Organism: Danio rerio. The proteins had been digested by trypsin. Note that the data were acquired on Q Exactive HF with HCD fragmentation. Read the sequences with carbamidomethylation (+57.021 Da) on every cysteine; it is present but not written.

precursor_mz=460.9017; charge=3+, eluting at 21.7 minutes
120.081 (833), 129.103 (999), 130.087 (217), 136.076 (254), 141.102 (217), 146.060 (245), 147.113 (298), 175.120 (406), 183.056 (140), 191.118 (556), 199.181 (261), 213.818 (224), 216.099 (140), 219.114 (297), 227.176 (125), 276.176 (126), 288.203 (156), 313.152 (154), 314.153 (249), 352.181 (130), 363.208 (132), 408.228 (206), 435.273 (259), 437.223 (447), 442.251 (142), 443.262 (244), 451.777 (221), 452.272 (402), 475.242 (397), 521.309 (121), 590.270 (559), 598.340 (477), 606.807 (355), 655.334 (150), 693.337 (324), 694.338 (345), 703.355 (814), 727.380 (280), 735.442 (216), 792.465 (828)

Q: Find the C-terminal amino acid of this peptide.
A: That is arginine (R).

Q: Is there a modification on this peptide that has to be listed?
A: Modifications to report: none.

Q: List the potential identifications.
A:
1. APNENKEYFLR (high)

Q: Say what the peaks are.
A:
immonium F 120.08
y4 598.34
y10^3+ 437.22
y1 175.12
y9^2+ 606.81
y5 727.38
y3 435.27
immonium Y 136.08
a2 141.10
y2 288.20
y10^2+ 655.33